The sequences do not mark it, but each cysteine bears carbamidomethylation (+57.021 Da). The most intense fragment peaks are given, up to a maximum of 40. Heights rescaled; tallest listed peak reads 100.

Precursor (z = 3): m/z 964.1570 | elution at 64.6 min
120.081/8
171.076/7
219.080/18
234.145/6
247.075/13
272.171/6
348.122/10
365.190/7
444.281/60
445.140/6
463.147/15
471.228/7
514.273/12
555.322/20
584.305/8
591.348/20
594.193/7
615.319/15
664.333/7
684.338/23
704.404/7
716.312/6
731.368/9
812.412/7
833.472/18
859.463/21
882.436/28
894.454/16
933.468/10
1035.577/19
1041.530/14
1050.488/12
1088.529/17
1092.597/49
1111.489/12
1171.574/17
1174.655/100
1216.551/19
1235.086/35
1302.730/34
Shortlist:
  DMTDMLDFAALHNIKPMIELFPLSK	fairly high
Modifications: none; Molecular formula: C131H208N30O37S3; Calculated mass: 2889.4479 Da; Precursor error: +0.4 ppm; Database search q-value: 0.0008; From protein: Alcohol dehydrogenase-like C-terminal domain-containing protein (PPAR00522_LOCUS15429, A0A7S0V6N0); Order not shown by the fragments: D1-M2, D7-I14, P16-I18, E19-L20, P22-L23, S24-K25
Matched peaks: 120.081 immonium F, 219.080 a(2)+, 234.145 y(2)+, 247.075 b(2)+, 348.122 b(3)+, 365.190 int. LHN, 444.281 y(4)+, 445.140 b(4)-H2O+, 463.147 b(4)+, 471.228 int. PMIE, 591.348 y(5)+, 594.193 b(5)+, 833.472 y(7)+, 1092.597 y(19)++, 1174.655 y(10)+, 1302.730 y(11)+

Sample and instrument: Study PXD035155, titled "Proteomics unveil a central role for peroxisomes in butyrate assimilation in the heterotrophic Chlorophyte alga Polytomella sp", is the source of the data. Species sampled: Polytomella sp. SAG 198.80. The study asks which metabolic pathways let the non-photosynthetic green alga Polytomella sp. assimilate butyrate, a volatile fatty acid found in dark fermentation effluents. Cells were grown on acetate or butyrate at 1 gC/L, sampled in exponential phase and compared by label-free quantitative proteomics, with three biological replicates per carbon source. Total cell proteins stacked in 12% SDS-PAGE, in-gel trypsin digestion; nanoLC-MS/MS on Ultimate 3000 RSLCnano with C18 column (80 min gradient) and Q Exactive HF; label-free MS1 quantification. Sample conditions: strain: SAG 198.80; material: cells; medium: HBP medium with butyrate (1 gC/L); time: exponential growth phase. The digest was prepared with trypsin. Run on Q Exactive HF.